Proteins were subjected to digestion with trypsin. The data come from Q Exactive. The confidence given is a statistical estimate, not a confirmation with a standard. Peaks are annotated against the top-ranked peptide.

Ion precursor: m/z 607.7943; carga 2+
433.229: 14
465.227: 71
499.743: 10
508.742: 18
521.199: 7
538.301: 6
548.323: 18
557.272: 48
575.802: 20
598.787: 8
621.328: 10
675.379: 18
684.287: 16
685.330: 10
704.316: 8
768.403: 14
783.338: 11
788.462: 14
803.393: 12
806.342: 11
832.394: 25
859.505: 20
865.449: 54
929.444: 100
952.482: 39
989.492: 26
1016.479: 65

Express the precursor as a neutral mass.
Multiplying (m/z − 1.00728) by 2 gives a neutral mass of 1213.574 Da.

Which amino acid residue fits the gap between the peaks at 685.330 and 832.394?
Spacing 147.064 -> phenylalanine (F), residue mass 147.068.

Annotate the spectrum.
685.330 = y5 | 832.394 = y6 +F | 929.444 = y7 +P | 465.227 = y7^2 | 1016.479 = y8 +S | 508.742 = y8^2 | 557.272 = y9^2 +P | 806.342 = b7 | 621.328 = y5-CH4SO | 865.449 = y7-CH4SO | 433.229 = y7-CH4SO^2 | 952.482 = y8-CH4SO | 499.743 = y8-H2O^2 | 598.787 = precursor-H2O^2 | 783.338 = int(PFM(ox)EYV)

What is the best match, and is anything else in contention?
TPSPFM(ox)EYVK
Probability correct: 99%

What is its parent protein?
Nuclear pore complex protein GP210 (GB210, F4KHD8), residues 1891 to 1900; it is shared, with other genes numbering 3.

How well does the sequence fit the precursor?
Expected m/z 607.7917; deviation +4.2 ppm.

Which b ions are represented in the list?
b7.